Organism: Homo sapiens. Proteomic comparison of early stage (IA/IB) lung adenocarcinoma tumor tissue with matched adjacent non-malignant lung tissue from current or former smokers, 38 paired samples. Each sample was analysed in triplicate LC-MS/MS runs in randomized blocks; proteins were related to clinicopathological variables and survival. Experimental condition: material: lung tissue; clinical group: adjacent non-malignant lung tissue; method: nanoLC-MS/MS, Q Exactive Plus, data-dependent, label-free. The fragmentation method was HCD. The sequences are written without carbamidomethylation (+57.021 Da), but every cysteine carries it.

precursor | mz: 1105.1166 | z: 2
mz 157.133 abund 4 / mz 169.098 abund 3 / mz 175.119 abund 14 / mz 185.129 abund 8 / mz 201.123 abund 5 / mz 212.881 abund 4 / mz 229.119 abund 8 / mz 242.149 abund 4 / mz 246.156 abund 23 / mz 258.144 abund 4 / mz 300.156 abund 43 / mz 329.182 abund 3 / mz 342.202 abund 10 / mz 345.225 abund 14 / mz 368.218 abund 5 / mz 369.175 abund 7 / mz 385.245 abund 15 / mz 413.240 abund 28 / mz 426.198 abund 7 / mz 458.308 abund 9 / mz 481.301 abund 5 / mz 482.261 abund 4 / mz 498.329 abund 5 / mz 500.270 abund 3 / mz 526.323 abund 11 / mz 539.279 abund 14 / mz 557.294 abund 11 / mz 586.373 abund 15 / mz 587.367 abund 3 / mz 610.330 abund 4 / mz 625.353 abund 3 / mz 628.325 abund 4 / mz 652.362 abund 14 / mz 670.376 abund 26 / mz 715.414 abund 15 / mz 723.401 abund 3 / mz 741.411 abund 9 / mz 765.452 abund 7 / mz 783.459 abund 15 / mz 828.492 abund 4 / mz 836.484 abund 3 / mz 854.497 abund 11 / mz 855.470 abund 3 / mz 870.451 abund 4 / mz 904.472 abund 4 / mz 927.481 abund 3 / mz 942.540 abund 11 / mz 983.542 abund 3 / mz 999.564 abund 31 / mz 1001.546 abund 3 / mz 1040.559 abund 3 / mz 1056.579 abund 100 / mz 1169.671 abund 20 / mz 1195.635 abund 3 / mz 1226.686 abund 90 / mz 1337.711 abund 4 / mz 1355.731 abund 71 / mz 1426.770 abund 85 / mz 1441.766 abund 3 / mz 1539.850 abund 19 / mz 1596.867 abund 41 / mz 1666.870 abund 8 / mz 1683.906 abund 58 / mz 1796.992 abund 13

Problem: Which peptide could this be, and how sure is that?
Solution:
- ALDLLSGLAEGLGGNIEQLVAR - almost certain

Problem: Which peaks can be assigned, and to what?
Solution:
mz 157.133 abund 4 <a2> / mz 169.098 abund 3 <?> / mz 175.119 abund 14 <y1> / mz 185.129 abund 8 <b2> / mz 201.123 abund 5 <int. LS> / mz 212.881 abund 4 <?> / mz 229.119 abund 8 <int. LD> / mz 242.149 abund 4 <int. QL> / mz 246.156 abund 23 <y2> / mz 258.144 abund 4 <int. LSG> / mz 300.156 abund 43 <b3> / mz 329.182 abund 3 <int. SGLA> / mz 342.202 abund 10 <int. LDL> / mz 345.225 abund 14 <y3> / mz 368.218 abund 5 <?> / mz 369.175 abund 7 <?> / mz 385.245 abund 15 <a4> / mz 413.240 abund 28 <b4> / mz 426.198 abund 7 <?> / mz 458.308 abund 9 <y4> / mz 481.301 abund 5 <?> / mz 482.261 abund 4 <?> / mz 498.329 abund 5 <a5> / mz 500.270 abund 3 <?> / mz 526.323 abund 11 <b5> / mz 539.279 abund 14 <?> / mz 557.294 abund 11 <?> / mz 586.373 abund 15 <y5> / mz 587.367 abund 3 <?> / mz 610.330 abund 4 <?> / mz 625.353 abund 3 <?> / mz 628.325 abund 4 <?> / mz 652.362 abund 14 <b7-H2O> / mz 670.376 abund 26 <b7> / mz 715.414 abund 15 <y6> / mz 723.401 abund 3 <?> / mz 741.411 abund 9 <?> / mz 765.452 abund 7 <b8-H2O> / mz 783.459 abund 15 <b8> / mz 828.492 abund 4 <y7> / mz 836.484 abund 3 <b9-H2O> / mz 854.497 abund 11 <b9> / mz 855.470 abund 3 <?> / mz 870.451 abund 4 <?> / mz 904.472 abund 4 <?> / mz 927.481 abund 3 <?> / mz 942.540 abund 11 <y8> / mz 983.542 abund 3 <b10> / mz 999.564 abund 31 <y9> / mz 1001.546 abund 3 <?> / mz 1040.559 abund 3 <b11> / mz 1056.579 abund 100 <y10> / mz 1169.671 abund 20 <y11> / mz 1195.635 abund 3 <?> / mz 1226.686 abund 90 <y12> / mz 1337.711 abund 4 <y13-H2O> / mz 1355.731 abund 71 <y13> / mz 1426.770 abund 85 <y14> / mz 1441.766 abund 3 <?> / mz 1539.850 abund 19 <y15> / mz 1596.867 abund 41 <y16> / mz 1666.870 abund 8 <y17-NH3> / mz 1683.906 abund 58 <y17> / mz 1796.992 abund 13 <y18>

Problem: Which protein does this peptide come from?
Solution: Transportin-1 (TNPO1, Q92973), residues 652 to 673.

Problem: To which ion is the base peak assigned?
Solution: The signal at m/z 1056.579 is annotated y10: the last 10 residues (GGNIEQLVAR), charge 1+.

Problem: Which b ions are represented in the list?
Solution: b2, b3, b4, b5, b7, b8, b9, b10 and b11.